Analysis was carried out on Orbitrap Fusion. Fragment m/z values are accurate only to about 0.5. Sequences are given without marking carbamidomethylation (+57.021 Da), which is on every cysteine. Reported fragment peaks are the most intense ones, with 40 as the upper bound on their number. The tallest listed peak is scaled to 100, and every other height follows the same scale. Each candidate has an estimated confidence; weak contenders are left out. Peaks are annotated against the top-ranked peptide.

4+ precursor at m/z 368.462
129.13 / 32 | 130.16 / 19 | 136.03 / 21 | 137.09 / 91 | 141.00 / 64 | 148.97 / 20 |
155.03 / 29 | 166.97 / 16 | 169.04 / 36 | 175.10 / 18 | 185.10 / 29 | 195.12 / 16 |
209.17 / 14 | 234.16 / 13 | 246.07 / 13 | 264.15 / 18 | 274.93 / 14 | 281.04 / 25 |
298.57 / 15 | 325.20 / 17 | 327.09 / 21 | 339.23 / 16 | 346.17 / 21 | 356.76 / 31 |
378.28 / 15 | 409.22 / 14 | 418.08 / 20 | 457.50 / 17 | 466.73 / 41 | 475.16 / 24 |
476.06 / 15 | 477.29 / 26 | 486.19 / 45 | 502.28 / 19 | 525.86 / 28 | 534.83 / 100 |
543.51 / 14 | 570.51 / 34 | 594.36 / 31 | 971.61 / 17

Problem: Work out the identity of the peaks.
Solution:
y1: 155.03
b2: 234.16
y1-H2O: 137.09
y2-NH3: 195.12
y3-H3PO4: 281.04
y3-H3PO4++: 141.00
y4-H3PO4: 378.28
y5-H3PO4: 475.16
y9-H3PO4: 971.61
y11-H3PO4++: 570.51
y10-H3PO4++ or y9++: 534.83

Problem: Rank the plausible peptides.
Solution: K[+8.0142]PAPPR[+10.0083]PK[+8.0142]PPS[+79.9663]GK[+8.0142]
ID confidence: confident

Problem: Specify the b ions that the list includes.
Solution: b2.

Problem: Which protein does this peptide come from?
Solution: Epidermal growth factor receptor substrate 15-like 1 (EPS15L1, Q9UBC2), residues 783 to 795.

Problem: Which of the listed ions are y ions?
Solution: y1.

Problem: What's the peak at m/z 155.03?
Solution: Ion: y1. m/z: 155.03. Corresponds to the last residue (K), charge 1+.